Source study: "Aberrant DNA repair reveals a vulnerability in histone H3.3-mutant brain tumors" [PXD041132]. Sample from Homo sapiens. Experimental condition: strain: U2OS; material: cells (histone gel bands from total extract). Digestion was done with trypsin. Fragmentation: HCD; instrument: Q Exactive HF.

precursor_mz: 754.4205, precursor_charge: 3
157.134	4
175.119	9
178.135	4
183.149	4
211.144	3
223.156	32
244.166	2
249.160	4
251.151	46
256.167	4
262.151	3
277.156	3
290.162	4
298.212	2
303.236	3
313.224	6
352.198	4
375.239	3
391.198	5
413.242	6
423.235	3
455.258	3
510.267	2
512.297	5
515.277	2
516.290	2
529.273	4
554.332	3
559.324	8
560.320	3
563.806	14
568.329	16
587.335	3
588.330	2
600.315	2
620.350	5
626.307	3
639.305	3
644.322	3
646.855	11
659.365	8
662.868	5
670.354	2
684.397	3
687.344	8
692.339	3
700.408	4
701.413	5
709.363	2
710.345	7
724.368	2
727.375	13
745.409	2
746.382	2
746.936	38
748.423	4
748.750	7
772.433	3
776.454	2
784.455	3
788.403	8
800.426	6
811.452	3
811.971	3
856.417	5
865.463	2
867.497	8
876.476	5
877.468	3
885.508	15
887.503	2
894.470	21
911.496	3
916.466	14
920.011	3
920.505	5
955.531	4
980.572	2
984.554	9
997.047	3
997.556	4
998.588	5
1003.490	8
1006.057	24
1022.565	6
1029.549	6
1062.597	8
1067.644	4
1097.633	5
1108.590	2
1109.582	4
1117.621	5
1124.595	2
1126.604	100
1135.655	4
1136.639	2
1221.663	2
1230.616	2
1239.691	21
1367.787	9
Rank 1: HLTASEAK[+56.0262]KLPIQEFHLSR - strong, 90%
Formula: C102H165N29O29; Monoisotopic mass: 2260.2328 Da; Precursor mass error: +3.0 ppm; Share of listed intensity explained: 65%; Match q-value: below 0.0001
Interpreted peaks:
y9	1126.604
b2	251.151
a2	223.156
y17^2	1006.057
b8	894.470
y10	1239.691
b10^2	568.329
y9^2	563.806
y7	916.466
y1	175.119
y11	1367.787
b10-H2O^2	559.324
y6	788.403
y14-H2O^2	867.497
y18^2	1062.597
y5	659.365
b7	710.345
precursor-NH3^3	748.750
b9	1022.565
K[+56.0262]K internal	313.224
y8	1029.549
y4	512.297
y10^2	620.350
y15^2+i	920.505
b3	352.198
LP-CO internal	183.149
y16^2	955.531
precursor-H2O^3	748.423
y17-H2O^2+i	997.556
y9-NH3	1109.582
b10	1135.655
AK[+56.0262] internal	256.167
y3	375.239
y2	262.151
y15^2	920.011
y11^2	684.397
y13^2	811.971
b6	639.305
y17-H2O^2	997.047
b7-H2O	692.339
b4	423.235
y15-NH3^2	911.496
LP internal	211.144
y10-H2O	1221.663
y12^2	776.454
y9-H2O	1108.590
y8^2	515.277
b5	510.267